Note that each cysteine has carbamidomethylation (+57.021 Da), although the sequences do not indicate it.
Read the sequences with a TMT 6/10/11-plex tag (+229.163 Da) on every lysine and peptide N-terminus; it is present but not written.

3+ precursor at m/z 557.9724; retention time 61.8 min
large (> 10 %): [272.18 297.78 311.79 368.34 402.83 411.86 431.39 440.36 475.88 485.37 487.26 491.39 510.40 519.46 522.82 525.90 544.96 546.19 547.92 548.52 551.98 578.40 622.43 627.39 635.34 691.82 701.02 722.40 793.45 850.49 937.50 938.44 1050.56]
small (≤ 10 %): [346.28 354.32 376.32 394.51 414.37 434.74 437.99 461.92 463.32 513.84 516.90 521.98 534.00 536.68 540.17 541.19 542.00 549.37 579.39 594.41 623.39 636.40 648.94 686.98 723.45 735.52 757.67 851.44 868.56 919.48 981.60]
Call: ALAHISGASSFEPR, 0.99
Modified residues: only the fixed ones | Elemental formula: C71[13C]4H119N20[15N]O22 | Calculated monoisotopic mass: 1670.8943 Da | Matched intensity: 64% | Backbone bonds with an ion: 9 of 13 | Species: Homo sapiens | Residues whose order the peaks leave open: A1-L2, S10-E12, P13-R14
Peak annotations:
272.18  y2 +PR
635.34  y5 +SFE
722.40  y6 +S
793.45  y7 +A
850.49  y8 +G
937.50  y9 +S
1050.56  y10 +I
525.90  y10^2
414.37  b2 +AL
485.37  b3 +A
622.43  b4 +H
311.79  b4^2
735.52  b5 +I
368.34  b5^2
411.86  b6^2 +S
440.36  b7^2 +G
475.88  b8^2 +A
519.46  b9^2 +S
701.02  b12^2 +SFE
919.48  y9-H2O
516.90  y10-H2O^2
431.39  b7-H2O^2
510.40  b9-H2O^2
627.39  b11-H2O^2
691.82  b12-H2O^2
551.98  precursor-H2O^3
623.39  b4 isotope
723.45  y6 isotope
851.44  y8 isotope
938.44  y9 isotope

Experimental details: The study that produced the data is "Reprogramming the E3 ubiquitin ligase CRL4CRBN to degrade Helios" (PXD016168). Sampled organism(s): Homo sapiens. Conditions of this sample: run type: fraction series; strain: Jurkat; material: cells; health: T-cell acute lymphoblastic leukemia cell line; time: 4 hours; tmt channels: vehicle (DMSO) x3, ALV1 1 µM, ALV2 1 µM; fraction: 23. Proteins were subjected to digestion with trypsin. MS instrument: Orbitrap Fusion Lumos | fragmentation: CID. MS2 resolution: low (0.5 m/z tolerance).